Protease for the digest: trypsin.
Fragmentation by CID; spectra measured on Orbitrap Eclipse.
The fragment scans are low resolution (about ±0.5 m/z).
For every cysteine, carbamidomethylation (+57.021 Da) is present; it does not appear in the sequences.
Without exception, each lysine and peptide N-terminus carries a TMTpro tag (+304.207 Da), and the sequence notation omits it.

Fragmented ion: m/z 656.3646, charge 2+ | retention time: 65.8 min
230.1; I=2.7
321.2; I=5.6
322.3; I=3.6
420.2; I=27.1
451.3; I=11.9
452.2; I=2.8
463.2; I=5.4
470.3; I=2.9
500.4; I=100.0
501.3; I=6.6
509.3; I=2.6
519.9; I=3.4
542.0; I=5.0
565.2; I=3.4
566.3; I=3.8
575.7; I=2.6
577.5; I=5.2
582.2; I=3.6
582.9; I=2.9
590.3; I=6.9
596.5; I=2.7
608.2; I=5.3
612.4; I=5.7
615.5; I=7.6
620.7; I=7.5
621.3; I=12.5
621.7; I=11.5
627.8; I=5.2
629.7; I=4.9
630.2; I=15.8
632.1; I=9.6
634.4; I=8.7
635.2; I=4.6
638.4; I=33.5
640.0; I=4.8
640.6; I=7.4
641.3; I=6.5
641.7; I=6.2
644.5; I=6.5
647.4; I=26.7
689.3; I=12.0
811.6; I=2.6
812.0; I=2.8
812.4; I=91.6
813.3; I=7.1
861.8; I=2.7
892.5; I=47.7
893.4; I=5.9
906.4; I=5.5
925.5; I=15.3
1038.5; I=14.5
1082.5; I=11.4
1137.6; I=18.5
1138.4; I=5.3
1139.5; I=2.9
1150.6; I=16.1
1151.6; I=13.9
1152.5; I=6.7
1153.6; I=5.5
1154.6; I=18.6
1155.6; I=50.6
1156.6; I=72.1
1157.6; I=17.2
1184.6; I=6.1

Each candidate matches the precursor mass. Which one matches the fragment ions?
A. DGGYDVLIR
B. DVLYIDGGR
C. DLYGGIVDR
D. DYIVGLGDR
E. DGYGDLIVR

Selected: E, DGYGDLIVR. Matched fragment ions of the b and y series: 6 for A, 4 for B, 3 for C, 4 for D and 9 for E.

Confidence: high
Matched peaks: b1 420.2; y4 500.4; y4 M+1 501.3; a3 612.4; y5 615.5; p-18(2+) 647.4; b5 812.4; b5 M+1 813.3; y8 892.5; y8 M+1 893.4; b6 925.5; b7 1038.5; b8 1137.6; b8 M+1 1138.4